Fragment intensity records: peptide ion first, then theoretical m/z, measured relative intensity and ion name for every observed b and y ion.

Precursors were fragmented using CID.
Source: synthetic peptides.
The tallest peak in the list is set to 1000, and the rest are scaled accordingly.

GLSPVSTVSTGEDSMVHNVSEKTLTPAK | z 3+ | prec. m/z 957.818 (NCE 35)
315.203;33 [y3]
355.198;9 [b4]
379.742;7 [y7++]
416.250;12 [y4]
444.263;16 [y8++]
454.266;54 [b5]
487.779;12 [y9++]
529.334;29 [y5]
537.314;4 [y10++]
541.298;35 [b6]
594.335;28 [y11++]
630.382;33 [y6]
642.346;27 [b7]
662.865;37 [y12++]
712.399;25 [y13++]
741.414;65 [b8]
758.477;46 [y7]
777.919;25 [y14++]
821.435;84 [y15++]
828.446;34 [b9]
878.949;57 [y16++]
887.520;23 [y8]
929.494;82 [b10]
943.470;77 [y17++]
949.452;182 [b19++]
971.981;245 [y18++]
974.552;28 [y9]
986.515;14 [b11]
1022.504;223 [y19++]
1057.489;54 [b21++]
1066.020;1000 [y20++]
1073.620;32 [y10]
1115.555;388 [y21++]
1115.558;388 [b12]
1121.536;33 [b22++]
1166.078;285 [y22++]
1187.663;40 [y11]
1209.594;616 [y23++]
1228.602;16 [b24++]
1230.585;33 [b13]
1259.129;52 [y24++]
1307.655;451 [y25++]
1317.617;15 [b14]
1324.722;15 [y12]
1327.653;5 [b26++]
1423.790;6 [y13]
1448.657;5 [b15]
1547.726;2 [b16]
1554.831;5 [y14]
1641.863;3 [y15]
1684.785;2 [b17]
1984.928;2 [b20]

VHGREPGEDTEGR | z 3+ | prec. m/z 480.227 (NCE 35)
147.582;3 [b3++]
175.119;16 [y1]
181.095;7 [y3++]
232.140;104 [y2]
237.135;211 [b2]
289.132;8 [y5++]
290.154;21 [b5++]
338.680;20 [b6++]
353.654;6 [y6++]
361.183;25 [y3]
382.164;12 [y7++]
430.691;28 [y8++]
431.712;73 [b8++]
450.257;31 [b4]
462.231;495 [y4]
489.225;59 [b9++]
539.749;18 [b10++]
573.263;22 [y10++]
577.258;62 [y5]
579.300;23 [b5]
601.773;1000 [y11++]
604.271;57 [b11++]
632.781;51 [b12++]
670.303;103 [y12++]
706.300;5 [y6]
763.322;36 [y7]
860.374;22 [y8]
862.417;5 [b8]
977.444;2 [b9]
989.417;3 [y9]

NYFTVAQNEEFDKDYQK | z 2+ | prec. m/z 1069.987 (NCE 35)
425.182;170 [b3]
438.235;197 [y3]
526.230;78 [b4]
553.262;223 [y4]
601.272;2 [y9++]
625.298;65 [b5]
658.294;7 [y10++]
681.357;484 [y5]
696.335;67 [b6]
722.323;13 [y11++]
757.842;107 [y12++]
796.384;227 [y6]
807.376;164 [y13++]
824.394;52 [b7]
851.373;60 [b14++]
857.900;285 [y14++]
931.434;645 [y15++]
932.905;116 [b15++]
938.437;38 [b8]
943.452;252 [y7]
996.934;52 [b16++]
1012.965;183 [y16++]
1072.495;16 [y8]
1196.522;67 [b10]
1201.537;178 [y9]
1315.580;518 [y10]
1343.590;47 [b11]
1443.639;251 [y11]
1458.617;150 [b12]
1514.676;1000 [y12]
1586.712;54 [b13]
1613.744;225 [y13]
1701.739;292 [b14]
1714.792;199 [y14]
1861.860;35 [y15]
1864.802;161 [b15]
1992.861;52 [b16]

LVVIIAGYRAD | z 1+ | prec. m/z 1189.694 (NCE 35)
361.183;13 [y3]
425.312;69 [b4]
524.246;12 [y4]
538.396;33 [b5]
581.268;81 [y5]
609.433;36 [b6]
652.305;60 [y6]
666.455;41 [b7]
765.389;45 [y7]
829.518;60 [b8]
878.473;17 [y8]
977.541;37 [y9]
985.619;1000 [b9]
1056.656;650 [b10]
1076.610;39 [y10]

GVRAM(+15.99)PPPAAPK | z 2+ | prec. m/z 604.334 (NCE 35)
244.166;371 [y2]
313.198;24 [b3]
314.665;11 [b6++]
315.203;85 [y3]
339.203;5 [y7++]
363.192;43 [b7++]
384.235;9 [b4]
386.240;11 [y4]
411.718;23 [b8++]
412.720;2 [y8++]
447.237;67 [b9++]
448.239;6 [y9++]
482.755;76 [b10++]
483.293;55 [y5]
526.289;20 [y10++]
531.271;130 [b5]
531.282;130 [b11++]
575.824;16 [y11++]
580.345;35 [y6]
628.324;9 [b6]
677.398;141 [y7]
725.376;10 [b7]
822.429;5 [b8]
824.433;16 [y8]
893.466;161 [b9]
895.471;29 [y9]
964.503;1000 [b10]
1051.572;5 [y10]
1061.556;12 [b11]

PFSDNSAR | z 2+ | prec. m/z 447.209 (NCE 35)
175.119;203 [y1]
224.119;7 [y4++]
245.128;261 [b2]
246.156;48 [y2]
281.633;3 [y5++]
325.149;24 [y6++]
332.160;95 [b3]
333.188;78 [y3]
398.683;667 [y7++]
561.230;17 [b5]
562.258;99 [y5]
649.290;1000 [y6]
719.299;134 [b7]
796.358;405 [y7]

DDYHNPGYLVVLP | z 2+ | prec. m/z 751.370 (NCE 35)
229.155;14 [y2]
231.061;1 [b2]
328.223;8 [y3]
371.643;1 [b6++]
394.124;1 [b3]
400.154;1 [b7++]
427.292;6 [y4]
481.686;1 [b8++]
531.183;2 [b4]
538.228;17 [b9++]
540.376;4 [y5]
554.811;1 [y10++]
587.762;161 [b10++]
636.343;19 [y11++]
637.296;683 [b11++]
645.226;68 [b5]
693.838;1000 [b12++]
693.856;1000 [y12++]
703.439;4 [y6]
742.279;20 [b6]
760.460;1 [y7]
799.301;2 [b7]
857.513;10 [y8]
962.364;13 [b8]
971.556;1 [y9]
1075.448;20 [b9]
1108.615;1 [y10]
1174.516;49 [b10]
1271.678;1 [y11]
1273.585;103 [b11]
1386.669;37 [b12]
1386.705;37 [y12]

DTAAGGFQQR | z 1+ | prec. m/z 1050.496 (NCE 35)
303.178;3 [y2]
359.156;3 [b4]
416.178;7 [b5]
431.236;2 [y3]
473.199;4 [b6]
578.305;3 [y4]
620.267;15 [b7]
635.326;12 [y5]
692.347;16 [y6]
748.326;12 [b8]
763.385;14 [y7]
834.422;30 [y8]
876.385;6 [b9]
935.469;1000 [y9]

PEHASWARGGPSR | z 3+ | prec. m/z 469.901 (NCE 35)
175.119;16 [y1]
180.106;2 [y3++]
218.103;5 [b4++]
227.103;76 [b2]
237.127;5 [y5++]
261.619;2 [b5++]
262.151;2 [y2]
315.178;14 [y6++]
350.696;10 [y7++]
359.204;8 [y3]
364.162;80 [b3]
390.177;234 [b7++]
416.225;22 [y4]
435.199;57 [b4]
443.736;166 [y8++]
473.247;6 [y5]
487.252;207 [y9++]
496.738;11 [b9++]
522.231;9 [b5]
522.770;427 [y10++]
525.249;8 [b10++]
573.776;14 [b11++]
591.300;1000 [y11++]
617.292;15 [b12++]
629.348;6 [y6]
655.821;211 [y12++]
700.385;4 [y7]
708.310;3 [b6]
779.347;6 [b7]
886.464;6 [y8]
1049.491;1 [b10]
1146.544;1 [b11]

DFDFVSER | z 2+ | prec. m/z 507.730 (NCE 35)
175.119;52 [y1]
263.103;362 [b2]
304.162;75 [y2]
319.169;7 [y5++]
376.682;15 [y6++]
378.130;401 [b3]
391.194;692 [y3]
450.217;16 [y7++]
490.262;559 [y4]
525.198;214 [b4]
624.266;487 [b5]
637.330;405 [y5]
711.298;46 [b6]
752.357;1000 [y6]
840.341;24 [b7]

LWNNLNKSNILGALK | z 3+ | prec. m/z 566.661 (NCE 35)
166.121;1 [y3++]
194.631;1 [y4++]
251.173;6 [y5++]
260.197;15 [y2]
300.171;215 [b2]
307.715;7 [y6++]
331.234;10 [y3]
364.737;5 [y7++]
388.255;140 [y4]
408.253;6 [y8++]
414.214;25 [b3]
442.243;8 [b7++]
472.300;51 [y9++]
485.759;20 [b8++]
501.340;315 [y5]
528.257;41 [b4]
529.322;166 [y10++]
542.780;89 [b9++]
585.864;95 [y11++]
599.322;99 [b10++]
614.424;119 [y6]
641.341;52 [b5]
642.885;132 [y12++]
655.864;23 [b11++]
684.375;10 [b12++]
699.907;1000 [y13++]
719.894;62 [b13++]
728.466;79 [y7]
755.383;30 [b6]
776.436;28 [b14++]
792.946;335 [y14++]
815.499;63 [y8]
883.478;14 [b7]
943.594;6 [y9]
970.510;9 [b8]
1057.636;6 [y10]
1084.553;18 [b9]
1170.720;1 [y11]
1197.637;3 [b10]
1310.722;1 [b11]
1398.806;1 [y13]
1438.780;1 [b13]

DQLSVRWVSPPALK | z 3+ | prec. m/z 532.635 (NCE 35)
166.121;1 [y3++]
214.647;3 [y4++]
244.093;458 [b2]
260.197;9 [y2]
263.173;25 [y5++]
306.689;57 [y6++]
331.234;6 [y3]
350.193;36 [b6++]
356.224;9 [y7++]
357.177;169 [b3]
428.287;31 [y4]
443.233;126 [b7++]
444.209;60 [b4]
449.263;23 [y8++]
492.767;400 [b8++]
525.340;84 [y5]
527.314;6 [y9++]
543.277;5 [b5]
576.848;218 [y10++]
584.809;9 [b10++]
612.372;813 [y6]
620.364;1000 [y11++]
633.336;9 [b11++]
668.854;23 [b12++]
699.378;42 [b6]
711.440;73 [y7]
725.396;22 [b13++]
740.935;6 [y13++]
885.458;53 [b7]
897.519;40 [y8]
984.526;17 [b8]
1053.620;1 [y9]
1071.558;5 [b9]
1239.721;1 [y11]

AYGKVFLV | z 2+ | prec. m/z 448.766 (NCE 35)
231.170;48 [y2]
235.108;267 [b2]
260.150;1 [b5++]
292.129;15 [b3]
303.205;1 [y5++]
331.715;1 [y6++]
333.684;3 [b6++]
378.239;20 [y3]
390.226;148 [b7++]
413.247;78 [y7++]
420.224;26 [b4]
477.307;15 [y4]
519.293;31 [b5]
605.402;19 [y5]
662.424;1000 [y6]
666.361;83 [b6]
779.445;444 [b7]
825.487;23 [y7]

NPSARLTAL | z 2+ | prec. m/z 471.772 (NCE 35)
203.139;256 [y2]
212.103;141 [b2]
287.190;5 [y5++]
299.135;47 [b3]
304.187;56 [y3]
320.182;1 [b6++]
366.224;119 [y7++]
370.706;146 [b7++]
406.225;578 [b8++]
414.751;1000 [y8++]
417.271;51 [y4]
526.273;59 [b5]
573.372;98 [y5]
639.357;90 [b6]
644.409;220 [y6]
731.441;249 [y7]
740.405;339 [b7]
811.442;148 [b8]
828.494;17 [y8]